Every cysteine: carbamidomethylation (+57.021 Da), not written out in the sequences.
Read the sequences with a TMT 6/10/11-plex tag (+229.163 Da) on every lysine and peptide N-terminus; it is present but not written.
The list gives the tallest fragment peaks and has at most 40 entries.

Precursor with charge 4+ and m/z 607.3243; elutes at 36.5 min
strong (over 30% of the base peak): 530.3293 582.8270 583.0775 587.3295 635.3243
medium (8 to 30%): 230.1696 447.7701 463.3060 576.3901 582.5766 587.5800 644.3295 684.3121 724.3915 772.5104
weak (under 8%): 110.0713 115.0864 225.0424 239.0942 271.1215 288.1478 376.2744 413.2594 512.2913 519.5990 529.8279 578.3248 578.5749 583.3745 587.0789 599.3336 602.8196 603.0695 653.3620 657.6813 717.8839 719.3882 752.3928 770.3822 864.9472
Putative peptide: LTRPQS(ph)EMDMRPVLSK
Assignment confidence: 0.99
Modified residues: phosphorylation on S6
Chemical formula: C95[13C]8H179N26[15N]2O32PS2
Calculated mass: 2425.2628 Da
Precursor mass error: +2.2 ppm
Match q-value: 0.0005
Source protein: Phosphatase and actin regulator 4 (phactr4a, A0AB13A991)
Residues: 347-362
Observed mass: 2425.268 Da
Order not fixed by the main ion series: L1-Q5, M8-D9, M10-R11, P12-V13
Assigned peaks: [(230.17, "tag ion"), (288.15, "MR internal"), (376.27, "y1"), (413.26, "b5++"), (447.77, "b6-H3PO4++"), (463.31, "y2"), (512.29, "b7-H3PO4++"), (530.33, "y7++"), (576.39, "y3"), (582.83, "precursor-H3PO4++++"), (583.08, "precursor-H3PO4++++ M+1"), (583.37, "b3-NH3"), (602.82, "precursor-H2O++++"), (603.07, "precursor-NH3++++"), (635.32, "b9-H3PO4++"), (653.36, "y9++"), (684.31, "b9++"), (717.88, "y10++"), (752.39, "y11-H3PO4++"), (772.51, "y5"), (864.95, "y13-H3PO4++")]

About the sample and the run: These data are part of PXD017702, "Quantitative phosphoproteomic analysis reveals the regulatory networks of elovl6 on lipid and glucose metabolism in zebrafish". Organism of origin: Danio rerio. The sample: material: liver; extract: IMAC phosphopeptide enrichment; tmt mix: wild type and elovl6 knockout livers. The sample was digested using trypsin. Measured on Q Exactive Plus (HCD).